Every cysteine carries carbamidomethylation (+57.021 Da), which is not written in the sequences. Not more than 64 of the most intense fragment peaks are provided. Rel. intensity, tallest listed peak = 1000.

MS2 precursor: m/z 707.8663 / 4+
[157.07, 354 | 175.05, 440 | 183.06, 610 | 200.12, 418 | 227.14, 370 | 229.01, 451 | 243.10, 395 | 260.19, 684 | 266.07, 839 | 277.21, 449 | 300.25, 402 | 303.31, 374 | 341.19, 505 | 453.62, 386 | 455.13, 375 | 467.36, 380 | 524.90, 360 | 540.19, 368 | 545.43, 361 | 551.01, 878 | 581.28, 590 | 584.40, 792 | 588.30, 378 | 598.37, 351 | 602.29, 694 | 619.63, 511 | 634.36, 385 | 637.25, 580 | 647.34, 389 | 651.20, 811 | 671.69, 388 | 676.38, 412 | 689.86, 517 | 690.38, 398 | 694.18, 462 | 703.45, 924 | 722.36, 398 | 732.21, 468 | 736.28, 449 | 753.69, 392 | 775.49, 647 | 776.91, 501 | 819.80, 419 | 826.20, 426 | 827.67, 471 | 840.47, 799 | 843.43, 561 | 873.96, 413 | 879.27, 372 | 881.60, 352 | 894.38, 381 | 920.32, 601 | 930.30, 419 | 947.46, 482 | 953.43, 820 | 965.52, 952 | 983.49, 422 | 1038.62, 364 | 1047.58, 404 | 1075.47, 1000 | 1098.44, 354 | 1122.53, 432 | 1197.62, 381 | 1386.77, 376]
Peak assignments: y2 = 260.19, y5 = 602.29, y7 = 840.47, y8 = 953.43, y12²⁺ = 671.69, y13²⁺ = 722.36, y17²⁺ = 947.46, b2 = 266.07, b3²⁺ = 183.06, b6 = 736.28, b11²⁺ = 637.25, b12 = 1386.77
Top candidate: HQVEIELSEHALTTDTAIHTDNLLK
Match probability: 99%
Formula: C122H198N34O43
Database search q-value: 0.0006
Precursor neutral mass: 2827.436 Da
Cleavage: one end was not made by the enzyme
Residues the ladder does not order: H1-Q2, E4-E6, L7-S8, E9-A11, T14-A17, H19-T20, D21-L23, L24-K25

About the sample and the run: Proteins were cut into peptides with trypsin. Frag. method: HCD. The fragment scans are low resolution (about ±0.5 m/z).